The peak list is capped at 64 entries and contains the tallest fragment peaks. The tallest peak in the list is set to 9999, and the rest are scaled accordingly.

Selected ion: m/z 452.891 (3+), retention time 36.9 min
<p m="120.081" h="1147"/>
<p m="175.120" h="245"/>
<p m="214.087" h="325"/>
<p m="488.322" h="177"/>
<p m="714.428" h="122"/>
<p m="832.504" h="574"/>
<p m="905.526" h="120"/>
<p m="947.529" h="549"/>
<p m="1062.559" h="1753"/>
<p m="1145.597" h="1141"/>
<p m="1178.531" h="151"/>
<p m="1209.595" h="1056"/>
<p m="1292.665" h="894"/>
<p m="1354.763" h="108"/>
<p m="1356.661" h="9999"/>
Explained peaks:
- Imm-F, 120.081
- y1, 175.120
- y4, 488.322
- y6-NH3, 714.428
- y7, 832.504
- y8, 947.529
- y9, 1062.559
- y10-CH4SO, 1145.597
- y10, 1209.595
- parent, 1356.661
Top candidate: FM[Oxidation]DDTSRSIIR
Posterior probability: 0.99
Theoretical neutral mass: 1355.6503 Da | Explained intensity: 91% | Bonds covered: 6 of 10 | Protein's organism: Homo sapiens

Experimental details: Organism: Homo sapiens. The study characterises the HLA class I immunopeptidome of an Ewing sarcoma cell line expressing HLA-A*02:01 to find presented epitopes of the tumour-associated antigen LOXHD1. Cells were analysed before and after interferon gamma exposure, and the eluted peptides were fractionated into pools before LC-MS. Sample preparation did not include digestion with a protease. The spectra were recorded on Orbitrap Fusion.